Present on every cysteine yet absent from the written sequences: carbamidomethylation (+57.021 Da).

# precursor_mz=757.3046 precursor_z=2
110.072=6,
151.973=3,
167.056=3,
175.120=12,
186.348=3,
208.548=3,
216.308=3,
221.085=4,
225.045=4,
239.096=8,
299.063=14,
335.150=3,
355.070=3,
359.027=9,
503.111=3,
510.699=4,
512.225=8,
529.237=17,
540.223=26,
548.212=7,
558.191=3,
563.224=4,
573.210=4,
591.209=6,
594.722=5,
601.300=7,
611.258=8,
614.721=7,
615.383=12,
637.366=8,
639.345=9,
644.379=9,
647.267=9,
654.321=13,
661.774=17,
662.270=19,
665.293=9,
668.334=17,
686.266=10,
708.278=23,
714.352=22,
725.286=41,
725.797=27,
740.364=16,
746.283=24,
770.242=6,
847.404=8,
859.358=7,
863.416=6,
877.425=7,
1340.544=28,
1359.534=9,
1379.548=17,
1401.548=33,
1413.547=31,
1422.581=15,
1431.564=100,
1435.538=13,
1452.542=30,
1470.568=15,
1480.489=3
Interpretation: [+42.0106]-MGCTTQQCIGCR
Confidence: 0.90
Alternatives: none
Molecular formula: C56H96N20O21S4
Precursor error: +0.3 ppm
Explained intensity: 11%
Cleavages seen: 4 of 11
Protein's organism: Enterobacter cloacae
Precursor neutral mass: 1512.595 Da
Fragment annotation: 175.120 (y1), 335.150 (y2), 661.774 (y11-18^2), 662.270 (y11-17^2), 665.293 (y5), 1340.544 (y11)

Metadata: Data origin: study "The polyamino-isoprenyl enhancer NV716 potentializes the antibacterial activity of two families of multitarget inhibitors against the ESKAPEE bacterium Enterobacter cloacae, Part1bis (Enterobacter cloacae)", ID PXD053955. Derived from Enterobacter cloacae. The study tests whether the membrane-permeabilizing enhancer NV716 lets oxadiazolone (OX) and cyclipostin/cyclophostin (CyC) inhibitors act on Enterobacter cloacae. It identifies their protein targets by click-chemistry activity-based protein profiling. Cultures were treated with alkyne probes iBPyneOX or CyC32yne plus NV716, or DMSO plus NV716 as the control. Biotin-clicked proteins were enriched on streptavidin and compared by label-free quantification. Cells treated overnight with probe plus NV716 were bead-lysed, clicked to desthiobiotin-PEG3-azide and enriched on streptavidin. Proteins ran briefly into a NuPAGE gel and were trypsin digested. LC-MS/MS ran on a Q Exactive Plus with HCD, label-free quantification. Enzyme: trypsin. Mass spectrometer used: Q Exactive Plus. Multiply charged fragments may be listed at their singly charged m/z, since the data were charge-deconvoluted.